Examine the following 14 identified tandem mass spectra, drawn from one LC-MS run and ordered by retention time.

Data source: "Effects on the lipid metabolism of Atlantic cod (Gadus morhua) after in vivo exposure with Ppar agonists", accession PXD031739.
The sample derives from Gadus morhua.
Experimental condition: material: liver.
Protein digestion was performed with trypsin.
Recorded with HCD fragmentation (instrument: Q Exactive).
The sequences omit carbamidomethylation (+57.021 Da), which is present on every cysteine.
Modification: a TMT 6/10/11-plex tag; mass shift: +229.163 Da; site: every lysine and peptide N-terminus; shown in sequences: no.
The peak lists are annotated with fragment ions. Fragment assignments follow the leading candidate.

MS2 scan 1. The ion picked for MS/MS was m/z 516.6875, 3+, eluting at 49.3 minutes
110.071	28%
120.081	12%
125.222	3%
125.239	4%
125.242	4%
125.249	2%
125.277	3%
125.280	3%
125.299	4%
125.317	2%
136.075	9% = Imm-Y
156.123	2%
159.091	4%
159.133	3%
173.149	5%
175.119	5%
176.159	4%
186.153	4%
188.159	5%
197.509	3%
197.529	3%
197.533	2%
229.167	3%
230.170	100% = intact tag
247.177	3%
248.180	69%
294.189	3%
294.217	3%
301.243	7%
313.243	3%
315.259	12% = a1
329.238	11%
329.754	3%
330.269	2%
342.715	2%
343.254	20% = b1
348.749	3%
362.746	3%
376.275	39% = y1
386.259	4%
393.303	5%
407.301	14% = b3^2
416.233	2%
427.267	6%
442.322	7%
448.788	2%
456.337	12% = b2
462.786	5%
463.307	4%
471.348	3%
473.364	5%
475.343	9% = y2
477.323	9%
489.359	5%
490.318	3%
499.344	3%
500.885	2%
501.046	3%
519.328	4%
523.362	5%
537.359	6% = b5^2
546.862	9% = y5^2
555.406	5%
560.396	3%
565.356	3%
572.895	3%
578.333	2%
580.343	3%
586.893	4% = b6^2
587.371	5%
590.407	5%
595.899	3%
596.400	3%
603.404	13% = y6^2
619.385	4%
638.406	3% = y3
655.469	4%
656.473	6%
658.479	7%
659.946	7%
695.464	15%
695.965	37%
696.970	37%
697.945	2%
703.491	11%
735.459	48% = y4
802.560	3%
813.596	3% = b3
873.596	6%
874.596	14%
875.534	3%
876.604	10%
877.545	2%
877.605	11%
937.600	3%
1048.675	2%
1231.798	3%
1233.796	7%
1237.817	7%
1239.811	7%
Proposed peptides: {"ILKPYVK": 0.99}

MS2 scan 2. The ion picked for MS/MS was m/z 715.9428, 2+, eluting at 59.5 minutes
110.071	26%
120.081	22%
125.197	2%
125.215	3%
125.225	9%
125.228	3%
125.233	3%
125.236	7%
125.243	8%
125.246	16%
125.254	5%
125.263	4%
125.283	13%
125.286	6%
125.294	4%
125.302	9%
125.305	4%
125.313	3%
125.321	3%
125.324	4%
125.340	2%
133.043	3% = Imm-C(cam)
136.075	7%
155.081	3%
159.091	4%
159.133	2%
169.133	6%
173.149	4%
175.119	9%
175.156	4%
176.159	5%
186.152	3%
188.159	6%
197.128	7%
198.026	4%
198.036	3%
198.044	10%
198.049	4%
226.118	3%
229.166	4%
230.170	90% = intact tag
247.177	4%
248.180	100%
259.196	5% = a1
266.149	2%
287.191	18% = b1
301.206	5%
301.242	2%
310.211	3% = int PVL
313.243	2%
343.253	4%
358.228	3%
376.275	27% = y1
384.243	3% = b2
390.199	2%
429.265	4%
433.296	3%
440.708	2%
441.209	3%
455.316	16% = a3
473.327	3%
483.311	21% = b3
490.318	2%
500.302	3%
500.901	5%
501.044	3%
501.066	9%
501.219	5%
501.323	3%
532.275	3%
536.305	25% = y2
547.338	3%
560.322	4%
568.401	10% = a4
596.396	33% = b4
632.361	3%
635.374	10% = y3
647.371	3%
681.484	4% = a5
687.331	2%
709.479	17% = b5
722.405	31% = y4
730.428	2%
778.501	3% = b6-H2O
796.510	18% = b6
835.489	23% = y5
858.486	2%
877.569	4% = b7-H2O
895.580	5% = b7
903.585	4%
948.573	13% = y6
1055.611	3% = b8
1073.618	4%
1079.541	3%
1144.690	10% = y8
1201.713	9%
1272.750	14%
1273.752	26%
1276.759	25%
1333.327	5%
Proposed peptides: {"GPVLLSVCK": 0.99}

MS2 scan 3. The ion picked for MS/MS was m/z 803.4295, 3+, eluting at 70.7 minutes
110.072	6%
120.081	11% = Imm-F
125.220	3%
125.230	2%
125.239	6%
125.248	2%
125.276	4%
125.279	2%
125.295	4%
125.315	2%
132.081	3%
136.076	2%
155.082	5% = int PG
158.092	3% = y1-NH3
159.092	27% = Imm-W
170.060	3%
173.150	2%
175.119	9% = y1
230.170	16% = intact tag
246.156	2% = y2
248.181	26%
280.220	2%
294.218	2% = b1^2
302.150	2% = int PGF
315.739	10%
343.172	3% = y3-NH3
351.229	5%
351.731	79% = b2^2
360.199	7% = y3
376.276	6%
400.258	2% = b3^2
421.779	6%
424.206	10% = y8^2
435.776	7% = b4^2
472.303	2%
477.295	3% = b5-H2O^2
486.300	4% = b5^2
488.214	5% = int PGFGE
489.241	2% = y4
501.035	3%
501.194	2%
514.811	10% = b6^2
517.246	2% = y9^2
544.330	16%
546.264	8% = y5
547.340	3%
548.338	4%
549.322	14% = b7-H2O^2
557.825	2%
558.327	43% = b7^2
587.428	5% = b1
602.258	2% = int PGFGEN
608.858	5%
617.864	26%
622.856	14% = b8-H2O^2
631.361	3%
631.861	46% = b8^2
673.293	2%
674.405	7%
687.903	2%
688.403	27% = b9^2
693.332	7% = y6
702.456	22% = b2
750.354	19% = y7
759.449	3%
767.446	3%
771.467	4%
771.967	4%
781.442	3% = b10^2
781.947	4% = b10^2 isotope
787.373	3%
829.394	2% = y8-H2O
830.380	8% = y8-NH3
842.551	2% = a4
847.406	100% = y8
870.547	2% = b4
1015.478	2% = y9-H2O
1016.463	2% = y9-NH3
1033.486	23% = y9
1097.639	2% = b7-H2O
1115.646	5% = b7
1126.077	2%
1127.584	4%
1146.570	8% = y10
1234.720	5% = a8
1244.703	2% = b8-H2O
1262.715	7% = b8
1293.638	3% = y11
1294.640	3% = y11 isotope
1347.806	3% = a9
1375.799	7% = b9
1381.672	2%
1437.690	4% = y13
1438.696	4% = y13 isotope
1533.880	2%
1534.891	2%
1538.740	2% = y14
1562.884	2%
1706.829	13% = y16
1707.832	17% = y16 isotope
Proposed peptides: {"KDPATGSFLWPGFGENAR": 0.99}

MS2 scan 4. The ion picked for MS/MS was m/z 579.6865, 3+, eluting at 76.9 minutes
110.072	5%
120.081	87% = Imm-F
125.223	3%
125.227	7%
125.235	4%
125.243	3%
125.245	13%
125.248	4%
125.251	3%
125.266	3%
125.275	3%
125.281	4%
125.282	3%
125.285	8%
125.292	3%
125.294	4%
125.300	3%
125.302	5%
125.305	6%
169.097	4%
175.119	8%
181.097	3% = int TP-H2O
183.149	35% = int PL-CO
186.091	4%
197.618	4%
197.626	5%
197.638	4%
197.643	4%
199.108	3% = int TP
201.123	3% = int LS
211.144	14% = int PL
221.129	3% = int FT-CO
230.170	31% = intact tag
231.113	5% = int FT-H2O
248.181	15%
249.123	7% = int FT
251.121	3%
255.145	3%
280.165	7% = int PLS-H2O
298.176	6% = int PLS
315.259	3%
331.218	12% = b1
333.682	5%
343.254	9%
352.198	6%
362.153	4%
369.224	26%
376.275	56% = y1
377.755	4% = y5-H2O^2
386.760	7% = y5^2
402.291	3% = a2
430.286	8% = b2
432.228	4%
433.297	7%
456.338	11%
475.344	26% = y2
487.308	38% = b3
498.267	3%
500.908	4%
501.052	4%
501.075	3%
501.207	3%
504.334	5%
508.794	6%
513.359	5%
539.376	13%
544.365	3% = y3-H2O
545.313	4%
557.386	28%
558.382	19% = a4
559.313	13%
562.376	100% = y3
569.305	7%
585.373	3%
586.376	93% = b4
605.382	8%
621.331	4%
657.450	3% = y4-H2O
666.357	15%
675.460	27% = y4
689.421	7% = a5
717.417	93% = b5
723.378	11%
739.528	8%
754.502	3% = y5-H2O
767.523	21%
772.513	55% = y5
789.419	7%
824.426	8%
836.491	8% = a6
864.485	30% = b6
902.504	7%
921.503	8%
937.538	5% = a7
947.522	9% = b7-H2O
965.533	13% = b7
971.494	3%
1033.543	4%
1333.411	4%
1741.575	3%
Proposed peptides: {"TVGVMFTPLSVK": 0.99}
Probably mixed in: LITPLFTGPAEPPR (3+), giving y1 (175.12), y3 (369.22), b2 (456.34), y4 (498.27), b3 (557.39), y5 (569.31), y6 (666.36), y7 (723.38), b5 (767.52), y8 (824.43), y9 (971.49)

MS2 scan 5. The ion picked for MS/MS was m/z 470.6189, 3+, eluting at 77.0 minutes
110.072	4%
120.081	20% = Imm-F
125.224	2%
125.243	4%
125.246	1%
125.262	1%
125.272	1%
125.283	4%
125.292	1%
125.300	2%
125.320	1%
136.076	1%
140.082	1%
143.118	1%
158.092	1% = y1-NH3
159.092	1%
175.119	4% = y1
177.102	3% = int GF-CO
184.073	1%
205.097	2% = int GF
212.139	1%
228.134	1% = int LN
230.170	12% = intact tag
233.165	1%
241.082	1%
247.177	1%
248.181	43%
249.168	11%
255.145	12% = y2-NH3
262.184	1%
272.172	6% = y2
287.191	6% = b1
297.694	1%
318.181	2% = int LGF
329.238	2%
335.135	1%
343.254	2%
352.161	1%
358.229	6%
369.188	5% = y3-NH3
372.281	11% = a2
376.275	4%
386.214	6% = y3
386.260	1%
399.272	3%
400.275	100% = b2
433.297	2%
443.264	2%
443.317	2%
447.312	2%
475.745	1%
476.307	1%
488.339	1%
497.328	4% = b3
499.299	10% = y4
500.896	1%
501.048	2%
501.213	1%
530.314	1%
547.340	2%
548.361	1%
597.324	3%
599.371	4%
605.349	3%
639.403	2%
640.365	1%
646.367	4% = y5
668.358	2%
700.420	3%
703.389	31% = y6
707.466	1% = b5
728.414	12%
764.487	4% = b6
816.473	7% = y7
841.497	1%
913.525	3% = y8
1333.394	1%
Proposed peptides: {"GLPPLGFLNPR": 0.99}

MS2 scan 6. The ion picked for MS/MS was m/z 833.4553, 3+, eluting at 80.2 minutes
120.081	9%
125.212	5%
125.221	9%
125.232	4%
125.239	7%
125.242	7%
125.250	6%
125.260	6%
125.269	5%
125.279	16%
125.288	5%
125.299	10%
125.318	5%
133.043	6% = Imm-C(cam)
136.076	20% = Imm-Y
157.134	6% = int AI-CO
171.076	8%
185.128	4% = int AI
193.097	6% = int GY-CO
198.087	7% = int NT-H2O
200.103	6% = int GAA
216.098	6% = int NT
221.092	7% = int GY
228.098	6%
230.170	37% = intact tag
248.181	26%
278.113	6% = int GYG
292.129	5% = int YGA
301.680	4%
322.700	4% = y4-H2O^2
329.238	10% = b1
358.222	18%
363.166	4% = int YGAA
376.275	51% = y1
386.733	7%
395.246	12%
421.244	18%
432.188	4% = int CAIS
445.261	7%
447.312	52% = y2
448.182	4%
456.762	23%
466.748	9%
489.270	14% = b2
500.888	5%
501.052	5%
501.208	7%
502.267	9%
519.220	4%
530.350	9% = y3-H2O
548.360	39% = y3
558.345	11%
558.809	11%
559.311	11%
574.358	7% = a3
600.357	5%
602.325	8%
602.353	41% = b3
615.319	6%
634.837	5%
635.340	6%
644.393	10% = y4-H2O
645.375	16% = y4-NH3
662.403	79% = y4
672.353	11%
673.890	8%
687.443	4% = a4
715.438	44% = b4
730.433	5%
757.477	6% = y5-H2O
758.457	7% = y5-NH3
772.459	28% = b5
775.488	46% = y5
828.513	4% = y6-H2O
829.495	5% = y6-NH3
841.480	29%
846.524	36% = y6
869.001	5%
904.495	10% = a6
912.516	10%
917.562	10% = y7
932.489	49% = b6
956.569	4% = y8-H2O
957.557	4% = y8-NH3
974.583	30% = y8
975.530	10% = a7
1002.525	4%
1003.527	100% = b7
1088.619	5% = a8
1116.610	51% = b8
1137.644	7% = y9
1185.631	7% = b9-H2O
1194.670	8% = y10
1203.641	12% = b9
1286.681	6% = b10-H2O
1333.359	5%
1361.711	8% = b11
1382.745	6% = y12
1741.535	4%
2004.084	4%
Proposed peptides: {"VCLLGCAISTGYGAALNTAK": 0.99}

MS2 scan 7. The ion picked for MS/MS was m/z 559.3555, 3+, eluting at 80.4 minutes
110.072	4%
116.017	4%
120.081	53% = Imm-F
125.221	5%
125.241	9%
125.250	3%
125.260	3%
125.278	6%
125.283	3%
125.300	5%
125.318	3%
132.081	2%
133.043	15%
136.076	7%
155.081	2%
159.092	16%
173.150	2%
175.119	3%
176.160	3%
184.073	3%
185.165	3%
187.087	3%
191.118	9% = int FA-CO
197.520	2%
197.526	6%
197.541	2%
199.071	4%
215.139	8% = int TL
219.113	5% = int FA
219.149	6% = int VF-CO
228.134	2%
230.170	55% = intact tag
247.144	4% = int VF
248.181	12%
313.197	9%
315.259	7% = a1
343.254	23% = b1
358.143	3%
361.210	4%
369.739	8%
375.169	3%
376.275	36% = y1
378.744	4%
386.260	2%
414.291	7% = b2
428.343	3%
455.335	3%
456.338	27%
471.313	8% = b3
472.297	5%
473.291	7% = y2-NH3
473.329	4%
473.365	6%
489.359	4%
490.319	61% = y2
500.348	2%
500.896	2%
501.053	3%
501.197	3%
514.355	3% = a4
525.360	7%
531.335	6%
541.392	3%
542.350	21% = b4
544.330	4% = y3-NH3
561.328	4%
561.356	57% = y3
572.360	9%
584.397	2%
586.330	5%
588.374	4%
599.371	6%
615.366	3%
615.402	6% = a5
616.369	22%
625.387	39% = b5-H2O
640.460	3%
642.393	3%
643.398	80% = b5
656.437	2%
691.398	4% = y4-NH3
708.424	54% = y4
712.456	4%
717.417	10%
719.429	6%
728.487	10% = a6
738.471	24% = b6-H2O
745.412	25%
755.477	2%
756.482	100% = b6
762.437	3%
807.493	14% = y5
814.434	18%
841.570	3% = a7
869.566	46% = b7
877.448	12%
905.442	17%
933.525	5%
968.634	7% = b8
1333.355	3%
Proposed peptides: {"LAGATLLVFANK": 0.99}

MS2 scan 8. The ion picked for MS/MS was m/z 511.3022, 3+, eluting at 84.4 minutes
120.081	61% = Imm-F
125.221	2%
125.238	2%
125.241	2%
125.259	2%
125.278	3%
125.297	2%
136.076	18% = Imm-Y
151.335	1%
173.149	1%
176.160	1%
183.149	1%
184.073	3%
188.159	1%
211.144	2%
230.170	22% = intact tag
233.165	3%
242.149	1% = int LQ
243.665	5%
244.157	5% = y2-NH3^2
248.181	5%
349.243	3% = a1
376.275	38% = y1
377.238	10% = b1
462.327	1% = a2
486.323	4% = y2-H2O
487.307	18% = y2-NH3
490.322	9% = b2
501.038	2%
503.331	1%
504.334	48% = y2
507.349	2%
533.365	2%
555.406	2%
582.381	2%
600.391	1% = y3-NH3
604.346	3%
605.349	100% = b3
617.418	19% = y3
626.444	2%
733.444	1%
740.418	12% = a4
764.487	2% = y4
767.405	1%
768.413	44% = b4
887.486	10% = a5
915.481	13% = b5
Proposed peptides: {"FLDYFLQK": 0.99}

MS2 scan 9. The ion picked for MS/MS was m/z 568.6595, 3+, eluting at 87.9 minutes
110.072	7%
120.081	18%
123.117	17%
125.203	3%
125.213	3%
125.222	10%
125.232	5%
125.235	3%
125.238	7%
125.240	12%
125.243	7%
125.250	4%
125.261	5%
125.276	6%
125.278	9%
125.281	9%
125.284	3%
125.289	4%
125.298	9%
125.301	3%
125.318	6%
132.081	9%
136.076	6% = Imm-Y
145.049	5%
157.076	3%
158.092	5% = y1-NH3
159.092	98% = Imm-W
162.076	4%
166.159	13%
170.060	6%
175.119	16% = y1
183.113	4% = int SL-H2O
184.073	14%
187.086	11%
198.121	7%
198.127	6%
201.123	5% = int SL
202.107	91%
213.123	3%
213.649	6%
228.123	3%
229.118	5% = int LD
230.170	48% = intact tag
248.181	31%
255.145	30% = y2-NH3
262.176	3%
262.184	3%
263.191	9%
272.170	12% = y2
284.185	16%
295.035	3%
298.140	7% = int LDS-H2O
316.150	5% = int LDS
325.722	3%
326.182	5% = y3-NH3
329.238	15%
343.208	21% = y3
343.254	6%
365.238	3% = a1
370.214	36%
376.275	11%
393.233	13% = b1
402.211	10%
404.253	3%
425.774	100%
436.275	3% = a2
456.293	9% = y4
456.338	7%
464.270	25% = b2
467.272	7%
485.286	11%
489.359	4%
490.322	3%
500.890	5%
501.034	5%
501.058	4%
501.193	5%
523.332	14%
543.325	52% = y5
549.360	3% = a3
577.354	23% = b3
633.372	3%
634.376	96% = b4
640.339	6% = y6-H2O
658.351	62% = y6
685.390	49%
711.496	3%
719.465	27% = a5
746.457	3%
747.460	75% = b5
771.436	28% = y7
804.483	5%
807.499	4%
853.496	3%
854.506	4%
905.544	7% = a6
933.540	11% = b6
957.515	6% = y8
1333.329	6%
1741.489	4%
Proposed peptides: {"YALGLWLDSLAPR": 0.99}

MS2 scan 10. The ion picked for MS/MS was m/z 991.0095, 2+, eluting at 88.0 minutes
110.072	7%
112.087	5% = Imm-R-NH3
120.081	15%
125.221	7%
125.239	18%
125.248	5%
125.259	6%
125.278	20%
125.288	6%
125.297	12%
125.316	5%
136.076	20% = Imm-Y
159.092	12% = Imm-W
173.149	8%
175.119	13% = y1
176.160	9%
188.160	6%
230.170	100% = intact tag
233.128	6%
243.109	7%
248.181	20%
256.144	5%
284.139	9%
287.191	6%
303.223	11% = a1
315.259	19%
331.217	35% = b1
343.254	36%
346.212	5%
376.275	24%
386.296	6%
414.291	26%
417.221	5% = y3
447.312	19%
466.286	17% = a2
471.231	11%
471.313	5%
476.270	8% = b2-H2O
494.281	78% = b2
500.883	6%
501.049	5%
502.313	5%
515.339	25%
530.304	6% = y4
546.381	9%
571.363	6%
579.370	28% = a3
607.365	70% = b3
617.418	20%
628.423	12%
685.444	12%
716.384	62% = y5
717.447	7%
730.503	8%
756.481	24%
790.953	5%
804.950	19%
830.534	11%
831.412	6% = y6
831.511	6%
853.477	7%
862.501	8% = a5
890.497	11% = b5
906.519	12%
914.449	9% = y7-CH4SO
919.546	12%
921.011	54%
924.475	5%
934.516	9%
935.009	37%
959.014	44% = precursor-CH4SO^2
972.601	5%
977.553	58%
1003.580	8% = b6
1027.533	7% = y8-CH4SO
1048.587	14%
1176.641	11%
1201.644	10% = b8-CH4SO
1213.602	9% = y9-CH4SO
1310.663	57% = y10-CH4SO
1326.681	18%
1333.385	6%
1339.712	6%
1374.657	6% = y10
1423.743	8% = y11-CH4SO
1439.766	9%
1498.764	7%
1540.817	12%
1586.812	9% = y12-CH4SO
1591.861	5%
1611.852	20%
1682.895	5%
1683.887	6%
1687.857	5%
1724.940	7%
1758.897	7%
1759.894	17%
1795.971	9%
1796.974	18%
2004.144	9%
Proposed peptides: {"TYLPWLM[Oxidation]DWLQNR": 0.99}

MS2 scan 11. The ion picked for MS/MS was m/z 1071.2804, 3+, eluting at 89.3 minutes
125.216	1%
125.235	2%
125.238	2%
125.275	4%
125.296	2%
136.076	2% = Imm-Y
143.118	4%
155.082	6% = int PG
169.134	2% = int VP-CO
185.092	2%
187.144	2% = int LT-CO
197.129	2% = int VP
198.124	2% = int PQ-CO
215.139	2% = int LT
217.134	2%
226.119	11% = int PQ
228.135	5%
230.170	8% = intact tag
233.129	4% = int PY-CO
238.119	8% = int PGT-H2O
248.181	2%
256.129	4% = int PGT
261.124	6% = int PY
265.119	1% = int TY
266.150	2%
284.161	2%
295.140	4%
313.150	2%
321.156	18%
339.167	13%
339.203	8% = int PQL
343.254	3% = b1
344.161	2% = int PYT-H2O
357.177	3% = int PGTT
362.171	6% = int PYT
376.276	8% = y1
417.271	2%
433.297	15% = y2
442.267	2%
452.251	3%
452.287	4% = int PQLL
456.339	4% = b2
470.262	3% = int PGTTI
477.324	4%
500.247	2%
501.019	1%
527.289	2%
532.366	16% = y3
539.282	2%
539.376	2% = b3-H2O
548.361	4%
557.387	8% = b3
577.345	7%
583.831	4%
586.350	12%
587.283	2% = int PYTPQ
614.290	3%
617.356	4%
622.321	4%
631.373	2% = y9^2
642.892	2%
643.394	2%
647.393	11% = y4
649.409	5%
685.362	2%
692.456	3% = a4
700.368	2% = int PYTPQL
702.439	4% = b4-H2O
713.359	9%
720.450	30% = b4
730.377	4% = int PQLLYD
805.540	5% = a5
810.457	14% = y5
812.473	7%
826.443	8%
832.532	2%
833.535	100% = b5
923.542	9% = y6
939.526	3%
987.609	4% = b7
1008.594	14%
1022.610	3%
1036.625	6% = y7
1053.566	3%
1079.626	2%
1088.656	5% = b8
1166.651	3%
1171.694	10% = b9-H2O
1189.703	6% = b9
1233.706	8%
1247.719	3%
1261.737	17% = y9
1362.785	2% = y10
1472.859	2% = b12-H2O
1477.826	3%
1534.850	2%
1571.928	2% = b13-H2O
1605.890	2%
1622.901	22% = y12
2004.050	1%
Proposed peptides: {"LLTYLPGTTISTVPYTPQLLYDVGK": 0.99}

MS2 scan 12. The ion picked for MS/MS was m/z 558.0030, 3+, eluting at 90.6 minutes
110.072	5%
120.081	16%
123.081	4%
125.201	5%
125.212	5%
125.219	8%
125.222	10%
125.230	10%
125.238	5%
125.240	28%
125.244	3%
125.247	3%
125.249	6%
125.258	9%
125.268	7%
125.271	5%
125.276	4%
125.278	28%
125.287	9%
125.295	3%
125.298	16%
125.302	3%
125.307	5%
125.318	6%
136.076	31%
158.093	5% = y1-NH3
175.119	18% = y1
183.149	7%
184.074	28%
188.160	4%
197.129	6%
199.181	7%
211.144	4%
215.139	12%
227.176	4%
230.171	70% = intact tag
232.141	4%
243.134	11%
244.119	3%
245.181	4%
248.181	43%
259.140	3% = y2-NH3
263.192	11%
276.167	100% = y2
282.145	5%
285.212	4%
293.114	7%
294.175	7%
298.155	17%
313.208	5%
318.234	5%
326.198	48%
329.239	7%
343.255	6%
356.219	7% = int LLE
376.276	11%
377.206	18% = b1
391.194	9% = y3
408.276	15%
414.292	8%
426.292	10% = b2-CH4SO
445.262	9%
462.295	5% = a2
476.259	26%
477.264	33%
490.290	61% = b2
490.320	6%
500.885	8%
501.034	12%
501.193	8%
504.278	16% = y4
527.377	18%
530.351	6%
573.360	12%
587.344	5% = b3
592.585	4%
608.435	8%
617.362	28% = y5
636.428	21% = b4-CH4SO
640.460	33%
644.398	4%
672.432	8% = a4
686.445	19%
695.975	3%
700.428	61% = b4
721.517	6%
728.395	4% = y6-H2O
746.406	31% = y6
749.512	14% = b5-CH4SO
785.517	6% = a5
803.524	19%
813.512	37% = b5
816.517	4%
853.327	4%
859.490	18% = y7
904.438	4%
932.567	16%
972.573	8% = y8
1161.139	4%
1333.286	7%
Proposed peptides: {"M[Oxidation]LPLLLELLDTR": 0.99}

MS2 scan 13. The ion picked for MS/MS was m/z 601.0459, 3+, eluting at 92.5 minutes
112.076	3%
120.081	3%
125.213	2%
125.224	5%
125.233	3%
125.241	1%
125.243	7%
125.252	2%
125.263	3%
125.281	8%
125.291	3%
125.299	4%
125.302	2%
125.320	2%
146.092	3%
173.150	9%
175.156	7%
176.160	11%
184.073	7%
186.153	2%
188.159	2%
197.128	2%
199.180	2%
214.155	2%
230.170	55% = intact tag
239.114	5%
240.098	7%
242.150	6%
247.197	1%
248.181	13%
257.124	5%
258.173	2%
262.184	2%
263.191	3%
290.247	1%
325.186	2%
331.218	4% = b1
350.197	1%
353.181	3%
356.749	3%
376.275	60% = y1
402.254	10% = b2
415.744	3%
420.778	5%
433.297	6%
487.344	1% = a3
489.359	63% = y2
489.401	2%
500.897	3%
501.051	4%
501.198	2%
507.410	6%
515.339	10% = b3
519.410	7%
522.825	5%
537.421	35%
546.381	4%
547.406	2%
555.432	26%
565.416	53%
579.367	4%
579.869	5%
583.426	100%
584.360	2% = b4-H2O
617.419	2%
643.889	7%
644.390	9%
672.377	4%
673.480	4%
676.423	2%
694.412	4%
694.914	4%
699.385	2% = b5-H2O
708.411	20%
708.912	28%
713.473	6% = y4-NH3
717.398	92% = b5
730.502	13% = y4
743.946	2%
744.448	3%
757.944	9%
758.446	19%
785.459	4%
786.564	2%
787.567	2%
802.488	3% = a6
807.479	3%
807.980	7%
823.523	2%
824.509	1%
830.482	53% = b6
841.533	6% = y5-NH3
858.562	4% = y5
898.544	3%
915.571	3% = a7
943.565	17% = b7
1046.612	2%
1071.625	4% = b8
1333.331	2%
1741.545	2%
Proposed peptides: {"TALSDLLQQLLK": 0.99}

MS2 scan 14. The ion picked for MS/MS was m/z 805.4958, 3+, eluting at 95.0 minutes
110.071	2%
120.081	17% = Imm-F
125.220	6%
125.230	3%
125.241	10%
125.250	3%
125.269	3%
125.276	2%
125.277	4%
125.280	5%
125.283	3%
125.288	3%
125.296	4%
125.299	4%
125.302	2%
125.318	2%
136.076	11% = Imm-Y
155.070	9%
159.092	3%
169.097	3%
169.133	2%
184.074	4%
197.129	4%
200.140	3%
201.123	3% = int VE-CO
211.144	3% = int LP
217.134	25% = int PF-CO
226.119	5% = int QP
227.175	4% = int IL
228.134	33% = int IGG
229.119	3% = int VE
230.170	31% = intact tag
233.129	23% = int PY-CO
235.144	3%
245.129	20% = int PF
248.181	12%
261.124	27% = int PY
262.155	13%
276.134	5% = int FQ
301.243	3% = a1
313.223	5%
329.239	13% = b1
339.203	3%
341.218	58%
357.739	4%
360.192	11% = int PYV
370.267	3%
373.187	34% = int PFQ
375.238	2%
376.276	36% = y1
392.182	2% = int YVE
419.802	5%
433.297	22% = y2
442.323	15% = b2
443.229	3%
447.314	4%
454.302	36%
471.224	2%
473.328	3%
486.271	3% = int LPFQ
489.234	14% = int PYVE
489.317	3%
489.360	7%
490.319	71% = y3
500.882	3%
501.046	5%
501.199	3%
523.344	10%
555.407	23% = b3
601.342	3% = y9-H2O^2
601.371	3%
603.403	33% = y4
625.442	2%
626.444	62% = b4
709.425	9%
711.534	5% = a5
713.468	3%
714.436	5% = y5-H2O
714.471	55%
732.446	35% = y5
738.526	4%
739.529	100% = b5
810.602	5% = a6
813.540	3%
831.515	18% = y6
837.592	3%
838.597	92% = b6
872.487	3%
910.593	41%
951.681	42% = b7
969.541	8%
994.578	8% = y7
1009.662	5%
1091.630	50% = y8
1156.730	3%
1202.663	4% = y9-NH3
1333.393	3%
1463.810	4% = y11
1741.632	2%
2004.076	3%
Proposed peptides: {"VILALVLPFQPYVEIGGK": 0.99}